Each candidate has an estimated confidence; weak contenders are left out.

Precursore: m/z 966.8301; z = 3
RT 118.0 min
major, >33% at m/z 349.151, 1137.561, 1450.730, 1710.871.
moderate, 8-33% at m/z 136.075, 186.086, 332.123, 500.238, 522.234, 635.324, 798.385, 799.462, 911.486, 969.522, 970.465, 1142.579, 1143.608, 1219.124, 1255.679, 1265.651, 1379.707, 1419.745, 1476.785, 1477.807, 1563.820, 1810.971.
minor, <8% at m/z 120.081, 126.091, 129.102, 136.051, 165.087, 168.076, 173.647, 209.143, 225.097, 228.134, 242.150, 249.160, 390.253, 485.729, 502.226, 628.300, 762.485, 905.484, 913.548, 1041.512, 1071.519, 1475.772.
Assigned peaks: 522.234 (y5) | 635.324 (y6 +I) | 798.385 (y7 +Y) | 1137.561 (y10 +PEI) | 1265.651 (y11 +K) | 1379.707 (y12 +N) | 1450.730 (y13 +A) | 1563.820 (y14 +L) | 1710.871 (y15 +F) | 905.484 (y16^2+ +V) | 969.522 (y17^2+ +Q) | 1219.124 (y22^2+) | 186.086 (b2 +QG) | 349.151 (b3 +Y) | 129.102 (y1-H2O) | 168.076 (b2-H2O) | 332.123 (b3-NH3) | 502.226 (b5-NH3) | 1071.519 (b10-H2O) | 228.134 (int(QV)) | 242.150 (int(LQ)) | 500.238 (int(EELQ)) | 120.081 (imm. F) | 136.075 (imm. Y)
Interpretation: QGYIGAEELQVFLANKPEIYIC[Carbamidomethyl]GGTK
Assignment confidence: firm
Mods: carbamidomethylation on C22 | Elemental formula: C131H204N32O40S | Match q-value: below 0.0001 | Residues the ladder does not order: Q1-G2, G5-L9, P17-I19, C22-K26

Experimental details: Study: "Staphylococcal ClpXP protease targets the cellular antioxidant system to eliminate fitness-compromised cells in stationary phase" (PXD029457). This one is from Staphylococcus aureus. Protease used: trypsin. Measurements were performed with Orbitrap Fusion Lumos as the instrument.